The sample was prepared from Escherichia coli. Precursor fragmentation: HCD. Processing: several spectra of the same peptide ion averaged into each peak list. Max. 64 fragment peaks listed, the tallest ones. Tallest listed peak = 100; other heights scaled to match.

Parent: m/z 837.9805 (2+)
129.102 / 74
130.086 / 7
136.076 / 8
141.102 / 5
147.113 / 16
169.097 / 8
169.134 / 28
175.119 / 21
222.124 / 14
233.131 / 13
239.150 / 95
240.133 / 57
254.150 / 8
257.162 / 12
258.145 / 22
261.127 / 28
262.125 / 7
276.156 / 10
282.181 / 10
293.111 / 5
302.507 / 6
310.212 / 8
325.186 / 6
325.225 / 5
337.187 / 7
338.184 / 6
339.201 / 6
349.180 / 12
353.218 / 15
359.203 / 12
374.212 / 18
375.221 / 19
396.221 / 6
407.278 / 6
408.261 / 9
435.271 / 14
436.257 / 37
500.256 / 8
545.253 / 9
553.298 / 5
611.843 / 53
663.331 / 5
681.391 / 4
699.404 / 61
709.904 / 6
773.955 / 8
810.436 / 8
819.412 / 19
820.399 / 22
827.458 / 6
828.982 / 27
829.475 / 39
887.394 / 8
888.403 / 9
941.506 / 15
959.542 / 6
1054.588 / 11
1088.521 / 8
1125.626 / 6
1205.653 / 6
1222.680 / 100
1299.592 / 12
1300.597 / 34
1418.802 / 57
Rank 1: QKPVPALNQPGGIVEK, 99%
PTMs: none | Elemental formula: C75H127N21O22 | Theoretical neutral mass: 1673.9465 Da | Protein's organism: Escherichia coli | Order not fixed by the main ion series: P3-V4, P10-I13
Ions assigned: 129.102 -> y1-H2O; 130.086 -> y1-NH3; 141.102 -> internal-PA-CO; 147.113 -> y1; 169.097 -> internal-PA; 239.150 -> b2-H2O; 240.133 -> b2-NH3; 257.162 -> b2; 258.145 -> y2-H2O; 276.156 -> y2; 282.181 -> internal-PAL; 325.186 -> internal-PGGI; 325.225 -> internal-KPV; 337.187 -> b3-NH3; 375.221 -> y3; 396.221 -> internal-PALN; 435.271 -> b4-H2O; 436.257 -> b4-NH3; 553.298 -> internal-PGGIVE; 611.843 -> y12++; 681.391 -> y7-H2O; 699.404 -> y7; 709.904 -> y14++; 773.955 -> y15++; 810.436 -> y8-NH3; 827.458 -> y8; 828.982 -> parent-H2O++; 829.475 -> parent-NH3++; 941.506 -> y9; 1054.588 -> y10; 1125.626 -> y11; 1205.653 -> y12-NH3; 1222.680 -> y12; 1418.802 -> y14